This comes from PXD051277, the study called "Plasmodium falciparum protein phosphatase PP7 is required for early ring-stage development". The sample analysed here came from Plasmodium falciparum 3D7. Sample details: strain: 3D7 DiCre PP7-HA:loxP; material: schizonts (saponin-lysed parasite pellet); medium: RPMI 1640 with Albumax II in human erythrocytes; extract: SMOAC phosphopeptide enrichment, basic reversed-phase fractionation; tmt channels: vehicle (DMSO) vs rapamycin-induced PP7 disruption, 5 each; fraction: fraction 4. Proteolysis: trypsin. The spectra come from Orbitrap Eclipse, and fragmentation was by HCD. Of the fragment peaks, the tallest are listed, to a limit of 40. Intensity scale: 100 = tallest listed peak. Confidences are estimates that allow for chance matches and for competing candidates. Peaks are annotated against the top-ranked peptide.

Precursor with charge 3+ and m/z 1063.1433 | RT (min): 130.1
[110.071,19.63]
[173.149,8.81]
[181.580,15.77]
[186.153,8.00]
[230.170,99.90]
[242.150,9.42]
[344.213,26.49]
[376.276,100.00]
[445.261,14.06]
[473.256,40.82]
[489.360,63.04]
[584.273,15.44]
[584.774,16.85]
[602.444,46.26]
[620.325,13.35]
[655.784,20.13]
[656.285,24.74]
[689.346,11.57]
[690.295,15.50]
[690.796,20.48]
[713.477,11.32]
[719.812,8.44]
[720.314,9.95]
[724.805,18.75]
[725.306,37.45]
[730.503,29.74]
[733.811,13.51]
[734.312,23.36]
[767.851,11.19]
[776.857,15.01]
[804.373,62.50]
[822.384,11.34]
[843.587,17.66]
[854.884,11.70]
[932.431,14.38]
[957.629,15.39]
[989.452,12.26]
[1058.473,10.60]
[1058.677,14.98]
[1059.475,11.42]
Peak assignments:
376.28 → y1
489.36 → y2
602.44 → y3
730.50 → y4
843.59 → y5
957.63 → y6
1058.68 → y7
344.21 → b1
473.26 → b2
620.33 → b3
713.48 → y4-NH3
689.35 → b4-H3PO4
804.37 → b5-H3PO4
932.43 → b6-H3PO4
989.45 → b7-H3PO4
445.26 → a2
242.15 → internal IQ
110.07 → immonium H
230.17 → cleaved tag
First choice: (tmt)-NEFS(ph)DQGSHDS(ph)S(ph)IQQTNLQLLK(tmt) (prob. 30%) or (tmt)-NEFS(ph)DQGS(ph)HDSS(ph)IQQTNLQLLK(tmt) (prob. 30%) or (tmt)-NEFS(ph)DQGS(ph)HDS(ph)SIQQTNLQLLK(tmt) (prob. 30%)
The doubt is over which residue is modified.
Source protein: Calponin homology domain-containing protein, putative (PF3D7_1447800, Q8IKZ7)
Location: 1952-1973
Organism: Plasmodium falciparum
Measured neutral mass: 3186.408 Da